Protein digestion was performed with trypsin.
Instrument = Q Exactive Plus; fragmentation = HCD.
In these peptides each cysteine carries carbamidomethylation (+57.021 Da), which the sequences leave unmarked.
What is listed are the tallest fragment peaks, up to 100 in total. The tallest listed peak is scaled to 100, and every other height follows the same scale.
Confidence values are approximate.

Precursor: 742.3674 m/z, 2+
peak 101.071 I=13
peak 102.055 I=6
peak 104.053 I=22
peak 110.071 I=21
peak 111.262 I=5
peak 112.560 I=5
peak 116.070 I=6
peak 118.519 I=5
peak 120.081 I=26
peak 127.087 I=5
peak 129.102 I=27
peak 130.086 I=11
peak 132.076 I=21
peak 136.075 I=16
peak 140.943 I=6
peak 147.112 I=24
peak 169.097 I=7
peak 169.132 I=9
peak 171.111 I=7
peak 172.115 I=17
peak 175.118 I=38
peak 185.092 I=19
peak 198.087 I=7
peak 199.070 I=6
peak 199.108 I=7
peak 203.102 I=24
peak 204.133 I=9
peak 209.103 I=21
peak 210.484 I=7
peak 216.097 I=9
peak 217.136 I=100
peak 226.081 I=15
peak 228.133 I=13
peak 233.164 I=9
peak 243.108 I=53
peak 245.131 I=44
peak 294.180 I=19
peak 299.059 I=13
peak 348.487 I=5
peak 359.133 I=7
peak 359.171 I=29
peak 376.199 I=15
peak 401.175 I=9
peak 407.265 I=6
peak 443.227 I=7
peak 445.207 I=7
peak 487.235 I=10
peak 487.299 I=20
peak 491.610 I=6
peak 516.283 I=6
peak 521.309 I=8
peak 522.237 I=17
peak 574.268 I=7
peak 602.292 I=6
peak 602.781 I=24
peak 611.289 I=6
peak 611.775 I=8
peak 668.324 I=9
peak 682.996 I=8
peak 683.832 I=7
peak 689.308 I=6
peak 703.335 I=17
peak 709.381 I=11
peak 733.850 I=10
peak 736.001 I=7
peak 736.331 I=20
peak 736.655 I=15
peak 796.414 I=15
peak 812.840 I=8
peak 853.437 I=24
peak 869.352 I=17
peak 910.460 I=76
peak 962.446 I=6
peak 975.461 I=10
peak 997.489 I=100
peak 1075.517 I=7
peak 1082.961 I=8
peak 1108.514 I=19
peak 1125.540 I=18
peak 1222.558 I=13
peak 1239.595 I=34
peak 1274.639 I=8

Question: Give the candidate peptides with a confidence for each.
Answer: MLNQSGGSSTNLFK
Match probability: 0.99

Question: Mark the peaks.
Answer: 101.071: Q immonium, 104.053: M immonium, 120.081: F immonium, 129.102: y1-H2O, 130.086: y1-NH3, 147.112: y1, 198.087: QS-H2O internal, 216.097: QS internal, 217.136: a2, 228.133: LN internal, 243.108: NQ internal, 245.131: b2, 294.180: y2, 359.171: b3, 407.265: y3, 443.227: LNQS internal, 487.235: b4, 521.309: y4, 574.268: b5, 611.289: y12-H2O²⁺, 668.324: y13-NH3²⁺, 709.381: y6, 733.850: precursor-NH3²⁺, 796.414: y7, 853.437: y8, 910.460: y9, 997.489: y10, 1108.514: y11-NH3, 1125.540: y11, 1222.558: y12-NH3, 1239.595: y12

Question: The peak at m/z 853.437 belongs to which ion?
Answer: m/z 853.437 is assigned as y8, that is, the last 8 residues (GSSTNLFK), charge 1+.

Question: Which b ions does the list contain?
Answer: b2, b3, b4 and b5.

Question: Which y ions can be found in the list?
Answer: y1, y2, y3, y4, y6, y7, y8, y9, y10, y11 and y12.